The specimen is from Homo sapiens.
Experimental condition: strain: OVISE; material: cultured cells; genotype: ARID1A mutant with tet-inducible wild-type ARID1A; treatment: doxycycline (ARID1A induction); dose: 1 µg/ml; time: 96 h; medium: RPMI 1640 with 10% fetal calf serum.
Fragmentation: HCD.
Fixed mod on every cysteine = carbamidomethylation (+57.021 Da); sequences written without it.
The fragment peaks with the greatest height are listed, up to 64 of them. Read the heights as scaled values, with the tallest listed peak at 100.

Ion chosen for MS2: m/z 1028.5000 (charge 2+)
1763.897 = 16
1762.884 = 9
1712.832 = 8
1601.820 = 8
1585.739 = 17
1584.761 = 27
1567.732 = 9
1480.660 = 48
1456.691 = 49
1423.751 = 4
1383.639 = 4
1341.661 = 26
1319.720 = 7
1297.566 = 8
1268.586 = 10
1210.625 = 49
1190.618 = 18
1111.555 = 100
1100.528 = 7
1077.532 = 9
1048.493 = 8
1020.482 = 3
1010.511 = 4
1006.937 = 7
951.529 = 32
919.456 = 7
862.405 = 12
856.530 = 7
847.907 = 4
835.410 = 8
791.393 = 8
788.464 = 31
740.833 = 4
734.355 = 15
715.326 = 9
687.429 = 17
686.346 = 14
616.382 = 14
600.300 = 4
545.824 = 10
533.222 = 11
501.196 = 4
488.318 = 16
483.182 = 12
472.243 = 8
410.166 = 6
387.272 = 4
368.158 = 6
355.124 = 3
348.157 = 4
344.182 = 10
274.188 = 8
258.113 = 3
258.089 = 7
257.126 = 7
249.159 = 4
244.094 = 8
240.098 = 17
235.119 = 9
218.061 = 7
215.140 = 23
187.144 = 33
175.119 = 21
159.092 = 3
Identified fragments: 1111.555 = y9, 1210.625 = y10, 1456.691 = y12, 187.144 = a2, 951.529 = y8, 788.464 = y7, 1584.761 = y13, 1341.661 = y11, 215.140 = b2, 175.119 = y1, 488.318 = y4, 616.382 = y5, 344.182 = b3, 1567.732 = y13-NH3, 715.326 = b6, 1712.832 = y14, 274.188 = y2, 244.094 = internal QD, 472.243 = b4, 257.126 = internal QQ, 847.907 = y14-H2O 2+, 387.272 = y3, 600.300 = b5, 501.196 = internal EQQD
What it could be: {"TLEQQDMVCYTAQTLVR": "secure"}
Chemical formula: C86H142N24O30S2; Precursor error: +4.3 ppm; Cleavages seen: 14 of 16; Taxon: Homo sapiens